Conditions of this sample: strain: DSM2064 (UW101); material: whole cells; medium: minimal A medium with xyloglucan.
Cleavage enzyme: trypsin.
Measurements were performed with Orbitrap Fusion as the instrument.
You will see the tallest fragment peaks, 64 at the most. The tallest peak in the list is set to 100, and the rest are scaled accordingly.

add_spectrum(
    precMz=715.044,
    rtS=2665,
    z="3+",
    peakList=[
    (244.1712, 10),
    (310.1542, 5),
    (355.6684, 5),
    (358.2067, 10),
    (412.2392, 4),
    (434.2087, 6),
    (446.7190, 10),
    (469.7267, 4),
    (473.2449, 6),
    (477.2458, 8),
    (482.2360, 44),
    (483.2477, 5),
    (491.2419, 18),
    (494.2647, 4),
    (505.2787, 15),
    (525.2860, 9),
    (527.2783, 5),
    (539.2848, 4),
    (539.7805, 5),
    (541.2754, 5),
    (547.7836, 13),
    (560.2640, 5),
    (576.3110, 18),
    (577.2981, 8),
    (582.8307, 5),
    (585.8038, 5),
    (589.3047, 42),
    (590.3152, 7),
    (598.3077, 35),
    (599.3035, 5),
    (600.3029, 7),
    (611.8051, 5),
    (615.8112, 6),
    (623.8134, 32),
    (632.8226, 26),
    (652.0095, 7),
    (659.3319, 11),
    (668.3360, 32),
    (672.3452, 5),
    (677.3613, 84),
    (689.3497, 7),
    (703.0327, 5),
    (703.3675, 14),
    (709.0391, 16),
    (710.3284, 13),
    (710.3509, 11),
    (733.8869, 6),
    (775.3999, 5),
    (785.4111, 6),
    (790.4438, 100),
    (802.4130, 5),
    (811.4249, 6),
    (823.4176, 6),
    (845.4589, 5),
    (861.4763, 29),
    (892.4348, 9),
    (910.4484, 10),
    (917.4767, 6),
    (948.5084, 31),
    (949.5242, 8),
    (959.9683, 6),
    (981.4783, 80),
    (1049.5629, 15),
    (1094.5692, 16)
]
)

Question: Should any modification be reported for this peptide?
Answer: Yes, this peptide carries oxidation on M5.

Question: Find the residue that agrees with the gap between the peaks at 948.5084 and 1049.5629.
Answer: Observed 101.0545, residue mass 101.0477, matched to threonine (T).

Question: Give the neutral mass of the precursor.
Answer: It is 2142.110 Da, since (m/z − 1.00728) × 3 gives that value.

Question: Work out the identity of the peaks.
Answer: 358.21: y(3) +NPK | 505.28: y(4) +F | 576.31: y(5) +A | 677.36: y(6) +T | 790.44: y(7) +L | 861.48: y(8) +A | 948.51: y(9) +S | 1049.56: y(10) +T | 525.29: y(10)++ | 917.48: y(18)++ | 310.15: b(3) +TAH | 710.33: b(7) | 355.67: b(7)++ | 823.42: b(8) +L | 910.45: b(9) +S | 981.48: b(10) +A | 491.24: b(10)++ | 1094.57: b(11) +L | 547.78: b(11)++ | 598.31: b(12)++ +T | 733.89: b(15)++ +SAL | 892.43: b(9)-H2O | 446.72: b(9)-H2O++ | 482.24: b(10)-H2O++ | 589.30: b(12)-H2O++ | 632.82: b(13)-H2O++ | 668.34: b(14)-H2O++ | 775.40: b(16)-H2O++ | 709.04: prec-H2O+++

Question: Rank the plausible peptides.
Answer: TAHPM(+15.99)GVLSALTSALTAFNPK, probability 99%

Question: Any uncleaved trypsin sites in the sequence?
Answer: There are none.

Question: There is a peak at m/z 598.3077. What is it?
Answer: The signal at m/z 598.3077 corresponds to b(12)++, namely the first 12 residues (TAHPMGVLSALT), charge 2+.

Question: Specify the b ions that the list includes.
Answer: b3, b7, b8, b9, b10, b11, b12 and b15.

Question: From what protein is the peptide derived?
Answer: Citrate synthase (gltA2, A0AAC9CZS5, Flavobacterium anhuiense), residues 127 to 147; it is shared, with other genes numbering 2.